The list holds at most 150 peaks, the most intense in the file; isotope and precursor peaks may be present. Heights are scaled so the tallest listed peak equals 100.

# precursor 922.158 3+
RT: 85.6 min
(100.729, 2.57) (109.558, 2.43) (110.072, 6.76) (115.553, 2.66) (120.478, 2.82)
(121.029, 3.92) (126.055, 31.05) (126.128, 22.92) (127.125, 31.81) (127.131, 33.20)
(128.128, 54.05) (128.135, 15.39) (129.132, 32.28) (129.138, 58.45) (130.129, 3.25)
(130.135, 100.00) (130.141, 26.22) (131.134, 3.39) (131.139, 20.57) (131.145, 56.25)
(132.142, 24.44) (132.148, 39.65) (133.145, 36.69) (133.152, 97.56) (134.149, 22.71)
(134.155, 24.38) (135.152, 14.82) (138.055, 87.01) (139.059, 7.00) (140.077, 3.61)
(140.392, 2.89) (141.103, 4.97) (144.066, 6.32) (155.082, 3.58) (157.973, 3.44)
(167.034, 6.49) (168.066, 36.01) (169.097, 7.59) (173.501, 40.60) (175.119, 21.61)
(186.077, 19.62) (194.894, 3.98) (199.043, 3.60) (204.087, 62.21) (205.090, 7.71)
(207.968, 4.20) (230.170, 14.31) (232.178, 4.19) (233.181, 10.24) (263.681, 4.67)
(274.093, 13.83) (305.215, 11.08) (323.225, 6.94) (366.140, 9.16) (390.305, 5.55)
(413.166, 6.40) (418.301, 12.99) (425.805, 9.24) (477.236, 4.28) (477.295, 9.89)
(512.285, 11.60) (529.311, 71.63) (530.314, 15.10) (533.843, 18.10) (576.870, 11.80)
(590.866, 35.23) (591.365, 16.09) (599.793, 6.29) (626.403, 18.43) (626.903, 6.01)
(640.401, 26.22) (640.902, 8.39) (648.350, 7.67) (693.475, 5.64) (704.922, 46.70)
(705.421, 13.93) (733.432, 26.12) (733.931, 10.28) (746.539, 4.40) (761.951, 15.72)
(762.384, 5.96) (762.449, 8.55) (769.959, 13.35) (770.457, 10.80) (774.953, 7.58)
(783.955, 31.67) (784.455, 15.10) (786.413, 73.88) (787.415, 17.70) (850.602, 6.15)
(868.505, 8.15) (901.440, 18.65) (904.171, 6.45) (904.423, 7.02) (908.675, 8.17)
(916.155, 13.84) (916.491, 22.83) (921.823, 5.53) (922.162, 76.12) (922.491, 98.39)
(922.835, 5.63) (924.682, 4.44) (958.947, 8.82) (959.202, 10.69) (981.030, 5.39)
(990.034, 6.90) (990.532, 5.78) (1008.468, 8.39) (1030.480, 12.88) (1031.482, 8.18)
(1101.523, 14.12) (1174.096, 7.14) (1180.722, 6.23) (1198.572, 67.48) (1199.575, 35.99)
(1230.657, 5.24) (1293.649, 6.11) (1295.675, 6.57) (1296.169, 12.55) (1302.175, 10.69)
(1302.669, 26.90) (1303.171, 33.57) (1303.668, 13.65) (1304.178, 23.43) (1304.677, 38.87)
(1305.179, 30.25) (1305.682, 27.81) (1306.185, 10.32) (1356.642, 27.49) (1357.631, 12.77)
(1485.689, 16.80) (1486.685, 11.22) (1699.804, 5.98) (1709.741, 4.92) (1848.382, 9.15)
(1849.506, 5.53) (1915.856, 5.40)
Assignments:
ion	m/z
reporter	126.128
reporter	127.125
reporter	127.131
reporter	128.128
reporter	128.135
reporter	129.132
reporter	129.138
reporter	130.129
reporter	130.135
reporter	130.141
reporter	131.134
reporter	131.139
reporter	131.145
reporter	132.142
reporter	132.148
reporter	133.145
reporter	133.152
reporter	134.149
reporter	134.155
reporter	135.152
PA-CO internal	141.103
PG internal	155.082
PA internal	169.097
y1	175.119
whole tag	305.215
a1	390.305
PAED internal	413.166
b1	418.301
b2^2	425.805
y5-NH3	512.285
y5	529.311
y5 13C	530.314
b4^2	533.843
b5^2	590.866
b5^2 13C	591.365
y12^2	599.793
b6^2	640.401
b6^2 13C	640.902
b7^2	704.922
b7^2 13C	705.421
b8^2	733.432
b8^2 13C	733.931
b9-H2O^2	774.953
b9^2	783.955
b9^2 13C	784.455
y8	786.413
y8 13C	787.415
b2	850.602
y9	901.440
parent-H2O^3	916.155
parent-H2O^3 13C	916.491
parent^3	922.162
parent^3 13C	922.491
b13-H2O^2	981.030
b13^2	990.034
b13^2 13C	990.532
y10	1030.480
y10 13C	1031.482
y11	1101.523
y20^2	1174.096
b5	1180.722
y12	1198.572
y12 13C	1199.575
b20^2	1295.675
b20^2 13C	1296.169
y14	1356.642
y15	1485.689
y15 13C	1486.685
Potential peptides: {"(+304.21)-IK(+304.21)SENVEGTPAEDGAEPGSLR": "firm"}
PTMs: a TMTpro tag on the N-terminus and a TMTpro tag on K2
Molecular formula: C105[13C]14H196N28[15N]4O42
Calculated monoisotopic mass: 2763.4536 Da
Share of listed intensity explained: 66%
Bond coverage: 14 of 20
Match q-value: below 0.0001
Residues whose order the peaks leave open: S3-E4, G14-E16, P17-L20

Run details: Origin (species): Mus musculus. The digestion used trypsin. Precursors were fragmented using HCD; instrument: Orbitrap Fusion.